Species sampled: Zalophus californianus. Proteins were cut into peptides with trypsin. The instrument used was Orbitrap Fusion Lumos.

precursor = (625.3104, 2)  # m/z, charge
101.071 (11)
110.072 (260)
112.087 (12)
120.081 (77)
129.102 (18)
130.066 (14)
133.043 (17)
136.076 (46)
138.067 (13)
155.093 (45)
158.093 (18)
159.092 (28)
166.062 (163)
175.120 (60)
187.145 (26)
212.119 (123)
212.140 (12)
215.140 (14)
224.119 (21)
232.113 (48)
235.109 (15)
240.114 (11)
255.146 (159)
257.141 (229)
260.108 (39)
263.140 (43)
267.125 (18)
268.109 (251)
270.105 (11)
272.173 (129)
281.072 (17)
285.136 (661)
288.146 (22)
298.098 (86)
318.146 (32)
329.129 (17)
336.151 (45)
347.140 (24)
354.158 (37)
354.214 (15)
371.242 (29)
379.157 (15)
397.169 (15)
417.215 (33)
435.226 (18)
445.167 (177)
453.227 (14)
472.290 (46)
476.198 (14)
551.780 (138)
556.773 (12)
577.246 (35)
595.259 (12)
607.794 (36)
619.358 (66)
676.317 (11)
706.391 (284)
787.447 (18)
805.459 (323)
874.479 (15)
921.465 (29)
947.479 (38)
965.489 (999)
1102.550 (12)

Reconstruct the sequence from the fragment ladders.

A precursor at m/z 625.3104 with charge 2+ means a neutral mass of 1248.606 Da.

y series read C-terminus first; origin at water plus a proton (19.018):
y1 175.120: +156.102 = R
y2 272.173: +97.053 = P
y3 371.242: +99.069 = V
y4 472.290: +101.048 = T
y5 619.358: +147.068 = F
y6 706.391: +87.033 = S
y7 805.459: +99.068 = V
y8 965.489: +160.030 = C(+57.02)
y9 1102.550: +137.061 = H
The last y ion falls 147.06 short of MH+, which corresponds to F

With a proton (1.007) as the starting point, the b ladder from the N-terminus reads:
b2 285.136: +284.129 = maybe F + H; order not shown
b3 445.167: +160.031 = C(+57.02)

Peptide matched to the spectrum: FHC(cam)VSFTVPR, computed mass 1248.607 Da.

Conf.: confident
Fragment ions: y1 = 175.12, y2 = 272.17, y3 = 371.24, y4 = 472.29, y5 = 619.36, y6 = 706.39, y7 = 805.46, y8 = 965.49, y9 = 1102.55, y9^2 = 551.78, b2 = 285.14, b3 = 445.17, y1-NH3 = 158.09, y2-NH3 = 255.15, y3-NH3 = 354.21, y7-H2O = 787.45, y8-H2O = 947.48, b2-H2O = 267.13, a2 = 257.14, C(cam)V-CO internal = 232.11, SF internal = 235.11, C(cam)V internal = 260.11, HC(cam)-CO internal = 270.11, HC(cam) internal = 298.10, C(cam)VS-H2O internal = 329.13, C(cam)VS internal = 347.14, HC(cam)V internal = 397.17, VSFT internal = 435.23, immonium H = 110.07, immonium R-NH3 = 112.09, immonium F = 120.08, immonium C(cam) = 133.04